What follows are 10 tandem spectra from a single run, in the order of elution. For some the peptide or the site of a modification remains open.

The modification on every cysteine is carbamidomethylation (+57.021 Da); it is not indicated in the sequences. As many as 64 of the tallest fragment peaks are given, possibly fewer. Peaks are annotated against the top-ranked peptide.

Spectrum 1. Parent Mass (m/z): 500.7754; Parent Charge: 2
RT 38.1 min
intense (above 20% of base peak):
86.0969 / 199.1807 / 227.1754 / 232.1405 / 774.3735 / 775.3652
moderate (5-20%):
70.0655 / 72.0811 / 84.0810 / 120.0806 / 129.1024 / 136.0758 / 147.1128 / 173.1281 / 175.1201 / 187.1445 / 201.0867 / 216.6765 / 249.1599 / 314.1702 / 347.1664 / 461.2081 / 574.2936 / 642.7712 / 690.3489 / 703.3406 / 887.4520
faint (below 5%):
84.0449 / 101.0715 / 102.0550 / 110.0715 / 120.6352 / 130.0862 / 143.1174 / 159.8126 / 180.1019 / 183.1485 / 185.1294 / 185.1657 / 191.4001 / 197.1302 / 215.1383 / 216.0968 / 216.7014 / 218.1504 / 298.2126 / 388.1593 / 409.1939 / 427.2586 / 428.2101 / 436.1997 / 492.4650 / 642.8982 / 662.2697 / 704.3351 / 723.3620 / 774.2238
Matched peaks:
175.12 → y1 +R
232.14 → y2 +G
347.17 → y3 +N(deam)
461.21 → y4 +N
574.29 → y5 +I
703.34 → y6 +E
774.37 → y7 +A
887.45 → y8 +L
227.18 → b2 +LL
298.21 → b3 +A
427.26 → b4 +E
199.18 → a2
185.13 → int(LA)
201.09 → int(AE)
314.17 → int(LAE)
84.04 → immonium E-18
86.10 → immonium L/I
102.06 → immonium E
Suggested sequence: LLAEINN(deam)GR [possible] / LIAEINN(deam)GR [possible]

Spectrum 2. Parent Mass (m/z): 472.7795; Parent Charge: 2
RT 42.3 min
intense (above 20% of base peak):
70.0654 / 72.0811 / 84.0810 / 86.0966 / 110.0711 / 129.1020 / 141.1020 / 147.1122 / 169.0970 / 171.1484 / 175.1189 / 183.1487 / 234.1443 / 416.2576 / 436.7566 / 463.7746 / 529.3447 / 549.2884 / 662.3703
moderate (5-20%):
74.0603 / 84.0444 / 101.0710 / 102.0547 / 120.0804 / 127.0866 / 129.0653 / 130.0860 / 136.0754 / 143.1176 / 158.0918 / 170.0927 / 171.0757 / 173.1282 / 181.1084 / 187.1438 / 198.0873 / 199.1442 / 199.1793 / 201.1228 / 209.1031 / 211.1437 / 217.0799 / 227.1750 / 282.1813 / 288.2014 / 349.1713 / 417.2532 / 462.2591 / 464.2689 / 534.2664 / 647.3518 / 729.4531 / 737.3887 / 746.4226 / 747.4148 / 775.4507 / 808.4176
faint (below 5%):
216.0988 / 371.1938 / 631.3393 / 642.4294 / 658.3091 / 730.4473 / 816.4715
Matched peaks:
147.11 → y1 +K
234.14 → y2 +S
349.17 → y3 +D
462.26 → y4 +L
549.29 → y5 +S
662.37 → y6 +I
775.45 → y7 +I
436.76 → y8^2+ +P
169.10 → b2 +AP
282.18 → b3 +I
129.10 → y1-18
130.09 → y1-17
141.10 → a2
70.07 → immonium P
84.08 → immonium K-17
86.10 → immonium L/I
Suggested sequence: APIISLDSK selected as M+1 [confident]
Cleavages seen: 8 of 8
Protein's organism: Craspedostauros australis

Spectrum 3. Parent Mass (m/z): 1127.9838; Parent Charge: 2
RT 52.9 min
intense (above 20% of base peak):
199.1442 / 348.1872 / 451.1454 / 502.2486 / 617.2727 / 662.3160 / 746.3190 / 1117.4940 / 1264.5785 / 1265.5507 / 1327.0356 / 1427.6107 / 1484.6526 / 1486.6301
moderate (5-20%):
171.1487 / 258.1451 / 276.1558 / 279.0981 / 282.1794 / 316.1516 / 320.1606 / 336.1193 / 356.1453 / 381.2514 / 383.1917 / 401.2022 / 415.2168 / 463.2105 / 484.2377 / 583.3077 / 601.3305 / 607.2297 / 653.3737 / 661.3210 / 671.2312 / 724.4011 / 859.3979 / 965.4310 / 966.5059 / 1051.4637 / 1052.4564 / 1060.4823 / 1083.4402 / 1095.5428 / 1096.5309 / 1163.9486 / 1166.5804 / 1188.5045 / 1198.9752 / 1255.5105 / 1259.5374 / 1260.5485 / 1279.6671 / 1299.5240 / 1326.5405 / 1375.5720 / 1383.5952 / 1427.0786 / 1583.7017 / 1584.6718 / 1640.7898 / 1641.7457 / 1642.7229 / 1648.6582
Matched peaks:
276.16 → y2 +EK
502.25 → y4 +PE
617.27 → y5 +D
746.32 → y6 +E
859.40 → y7 +I
1060.48 → y9 +SN
1117.49 → y10 +G
1264.58 → y11 +F
1427.61 → y12 +Y
1484.65 → y13 +G
1583.70 → y14 +V
279.10 → b2 +YD
336.12 → b3 +G
451.15 → b4 +D
671.23 → b6 +YG
258.15 → y2-18
484.24 → y4-18
320.16 → int(YGV)
356.15 → int(PEE)
Suggested sequence: YDGDYGVGYFGSNIEDPEEK selected as M+1 [confident]
Cleavages seen: 14 of 19
Protein's organism: Craspedostauros australis

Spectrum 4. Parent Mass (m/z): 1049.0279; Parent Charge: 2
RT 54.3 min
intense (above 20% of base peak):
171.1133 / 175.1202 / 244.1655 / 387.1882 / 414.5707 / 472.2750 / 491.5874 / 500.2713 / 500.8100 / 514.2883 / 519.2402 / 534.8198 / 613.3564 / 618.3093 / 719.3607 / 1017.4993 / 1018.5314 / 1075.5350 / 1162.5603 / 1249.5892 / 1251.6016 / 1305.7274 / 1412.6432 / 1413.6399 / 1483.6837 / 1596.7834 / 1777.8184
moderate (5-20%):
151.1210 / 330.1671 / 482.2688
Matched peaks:
519.24 → y5
618.31 → y6 +V
719.36 → y7 +T
1075.54 → y11
1162.56 → y12 +S
1249.59 → y13 +S
1412.64 → y14 +Y
1483.68 → y15 +A
1596.78 → y16 +L
171.11 → b2 +AV
387.19 → b4 +TD
500.27 → b5 +I
613.36 → b6 +L
482.27 → b5-18
244.17 → a3
472.28 → a5
330.17 → int(TDI)
1413.64 → y14 isotope
Suggested sequence: AVTDILAYSSGEAVTVGGEEK selected as M+1 [confident]
Cleavages seen: 11 of 20
Protein's organism: Craspedostauros australis

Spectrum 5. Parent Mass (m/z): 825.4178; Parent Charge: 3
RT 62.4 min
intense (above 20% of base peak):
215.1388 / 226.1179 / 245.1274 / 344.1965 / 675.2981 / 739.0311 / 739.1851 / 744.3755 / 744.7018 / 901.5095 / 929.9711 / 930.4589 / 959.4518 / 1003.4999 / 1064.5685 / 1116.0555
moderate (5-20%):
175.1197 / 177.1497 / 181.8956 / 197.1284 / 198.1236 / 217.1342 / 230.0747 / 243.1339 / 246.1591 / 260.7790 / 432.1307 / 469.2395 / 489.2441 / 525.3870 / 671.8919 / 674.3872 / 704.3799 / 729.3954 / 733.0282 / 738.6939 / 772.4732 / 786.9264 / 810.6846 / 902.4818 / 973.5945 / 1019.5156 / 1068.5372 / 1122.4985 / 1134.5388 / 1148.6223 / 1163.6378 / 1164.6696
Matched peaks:
175.12 → y1 +R
772.47 → y7
671.89 → y12^2+
729.40 → y13^2+ +D
786.93 → y14^2+ +D
929.97 → y17^2+ +GND
1003.50 → y18^2+ +F
1116.06 → y20^2+ +PQ
744.38 → y20^3+
243.13 → b2 +EI
245.13 → y2-17
344.20 → y3-17
215.14 → a2
Suggested sequence: EIPQFGNDDDRVDSLAIQVVSR selected as M+1 [probable]
Cleavages seen: 8 of 21
Protein's organism: Craspedostauros australis

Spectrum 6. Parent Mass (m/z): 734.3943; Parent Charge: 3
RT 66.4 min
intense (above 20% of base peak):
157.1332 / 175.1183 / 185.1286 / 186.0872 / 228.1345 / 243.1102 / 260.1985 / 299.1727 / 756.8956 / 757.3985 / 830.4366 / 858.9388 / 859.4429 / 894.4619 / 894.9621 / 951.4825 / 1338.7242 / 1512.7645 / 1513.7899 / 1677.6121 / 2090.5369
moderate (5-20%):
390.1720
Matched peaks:
260.20 → y2 +IK
1512.76 → y13
756.90 → y13^2+
830.44 → y14^2+ +F
858.94 → y15^2+ +G
894.46 → y16^2+ +A
951.48 → y17^2+ +N
185.13 → b2 +AI
157.13 → a2
186.09 → int(NA)
228.13 → int(IN)
243.11 → int(NAG)
299.17 → int(INA)
757.40 → y13^2+ isotope
859.44 → y15^2+ isotope
894.96 → y16^2+ isotope
Suggested sequence: AIINAGFPDIEEDRLEGVIK selected as M+2 [probable]
Cleavages seen: 7 of 19
Protein's organism: Craspedostauros australis

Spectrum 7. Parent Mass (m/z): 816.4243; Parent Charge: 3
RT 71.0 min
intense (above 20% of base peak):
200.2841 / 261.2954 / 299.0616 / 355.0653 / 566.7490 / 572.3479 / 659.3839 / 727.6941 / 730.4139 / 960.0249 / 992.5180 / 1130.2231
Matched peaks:
572.35 → y6
659.38 → y7 +S
730.41 → y8 +A
992.52 → y10 +DF
Suggested sequence: VGGNINLDRDVAVMDFASGGGIIR selected as M+1 [possible]

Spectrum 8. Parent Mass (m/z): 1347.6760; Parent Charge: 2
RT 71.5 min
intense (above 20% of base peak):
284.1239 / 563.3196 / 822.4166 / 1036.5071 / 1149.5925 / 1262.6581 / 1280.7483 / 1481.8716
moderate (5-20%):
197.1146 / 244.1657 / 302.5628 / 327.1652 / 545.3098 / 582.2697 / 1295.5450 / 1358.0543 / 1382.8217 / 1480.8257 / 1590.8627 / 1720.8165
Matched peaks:
563.32 → y5
822.42 → y7 +CV
1036.51 → y9 +DV
1149.59 → y10 +L
1262.66 → y11 +L
284.12 → int(PGE)
Suggested sequence: ELSPGESTTAMEVVLLDVCVPGVYK selected as M+1 [possible]

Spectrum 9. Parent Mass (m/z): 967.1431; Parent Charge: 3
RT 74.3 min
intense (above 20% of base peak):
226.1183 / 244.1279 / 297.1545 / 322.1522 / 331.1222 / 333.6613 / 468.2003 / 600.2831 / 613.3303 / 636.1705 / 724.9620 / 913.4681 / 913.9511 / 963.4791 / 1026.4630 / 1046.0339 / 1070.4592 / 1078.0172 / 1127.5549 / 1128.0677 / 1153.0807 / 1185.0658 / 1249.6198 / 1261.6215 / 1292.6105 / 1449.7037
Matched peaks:
322.15 → y2 +M(ox)R
963.48 → y16^2+
1078.02 → y18^2+ +TQ
1127.55 → y19^2+ +V
1185.07 → y20^2+ +D
1292.61 → y22^2+ +SQ
244.13 → b3 +VGS
1449.70 → b14
226.12 → b3-18
297.15 → b4-18
331.12 → int(SQD)
Suggested sequence: VGSASQDVTQTVEFVEEADKIETLM(ox)R selected as M+1 [probable]
Cleavages seen: 8 of 25
Protein's organism: Craspedostauros australis

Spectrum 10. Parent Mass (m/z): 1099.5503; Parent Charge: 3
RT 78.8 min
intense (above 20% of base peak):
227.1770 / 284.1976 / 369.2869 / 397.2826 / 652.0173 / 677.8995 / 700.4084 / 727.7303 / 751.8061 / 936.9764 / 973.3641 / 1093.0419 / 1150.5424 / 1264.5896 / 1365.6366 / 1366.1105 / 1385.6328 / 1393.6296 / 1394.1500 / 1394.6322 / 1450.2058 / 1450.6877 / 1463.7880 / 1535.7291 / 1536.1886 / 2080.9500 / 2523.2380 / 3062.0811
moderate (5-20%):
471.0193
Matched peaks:
700.41 → y6
1093.04 → y19^2+
1150.54 → y20^2+ +D
1264.59 → y22^2+ +NN
1365.64 → y24^2+ +SN(deam)
1394.15 → y25^2+ +G
1450.69 → y26^2+ +L
1535.73 → y28^2+ +GL
227.18 → b2 +II
284.20 → b3 +G
397.28 → b4 +L
1385.63 → y25-17^2+
2080.95 → b19-18
369.29 → a4
Suggested sequence: IIGLLGSN(deam)NNDPTDEWSDRDGNVLPLAPFR [likely] / IIGLLGSNNN(deam)DPTDEWSDRDGNVLPLAPFR [unlikely] / IIGLLGSNN(deam)NDPTDEWSDRDGNVLPLAPFR [unlikely]
Protein's organism: Craspedostauros australis

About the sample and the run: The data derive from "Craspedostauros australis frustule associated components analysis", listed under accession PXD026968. Taxon: Craspedostauros australis. Sample details: material: frustule (cell wall) extract. The proteins were cleaved with trypsin. MS used: Q Exactive HF.